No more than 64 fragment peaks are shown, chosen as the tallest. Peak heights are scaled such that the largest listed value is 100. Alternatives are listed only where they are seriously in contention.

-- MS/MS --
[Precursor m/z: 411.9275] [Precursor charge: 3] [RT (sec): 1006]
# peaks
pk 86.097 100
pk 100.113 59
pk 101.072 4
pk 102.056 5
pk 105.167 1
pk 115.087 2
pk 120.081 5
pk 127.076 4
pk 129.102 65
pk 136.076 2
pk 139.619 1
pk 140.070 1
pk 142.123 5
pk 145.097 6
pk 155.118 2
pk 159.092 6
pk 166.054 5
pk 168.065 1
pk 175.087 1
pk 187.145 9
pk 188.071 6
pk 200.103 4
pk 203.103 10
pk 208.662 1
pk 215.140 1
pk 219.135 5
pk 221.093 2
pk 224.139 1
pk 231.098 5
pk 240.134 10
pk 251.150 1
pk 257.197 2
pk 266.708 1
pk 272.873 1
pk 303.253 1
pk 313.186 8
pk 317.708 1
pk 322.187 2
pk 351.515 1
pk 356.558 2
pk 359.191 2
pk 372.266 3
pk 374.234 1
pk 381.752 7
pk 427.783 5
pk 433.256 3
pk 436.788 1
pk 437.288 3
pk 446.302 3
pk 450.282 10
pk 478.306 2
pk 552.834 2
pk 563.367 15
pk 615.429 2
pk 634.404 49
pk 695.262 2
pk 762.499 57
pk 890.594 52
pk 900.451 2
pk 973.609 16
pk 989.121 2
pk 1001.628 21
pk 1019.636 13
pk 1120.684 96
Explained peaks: 86.097 immonium L/I, 102.056 immonium E, 120.081 immonium F, 187.145 a2, 203.103 internal TE-CO, 215.140 b2, 231.098 internal TE, 257.197 internal KK, 317.708 y5++, 322.187 y2, 359.191 internal TEK, 374.234 y9+++, 381.752 y6++, 433.256 y3-NH3, 437.288 y7-NH3++, 450.282 y3, 563.367 y4, 634.404 y5, 762.499 y6, 890.594 y7, 1001.628 y8-H2O, 1019.636 y8, 1120.684 y9
Top candidate: ITEKKAIKRF
Certainty: 0.99
Other possibilities: none close
Elemental formula: C57H100N16O14 | Share of listed intensity explained: 65% | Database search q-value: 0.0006 | Protein match: U5 small nuclear ribonucleoprotein 200 kDa helicase (SNRNP200, O75643) | Species: Homo sapiens | Observed mass: 1232.761 Da

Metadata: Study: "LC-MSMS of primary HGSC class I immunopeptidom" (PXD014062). The sample material stems from Homo sapiens. Experimental condition: material: ovarian tumor tissue; clinical group: high-grade serous ovarian carcinoma; extract: MHC class I immunoprecipitated peptides (W6/32). Undigested sample; no protease applied. MS/MS acquired on Q Exactive HF.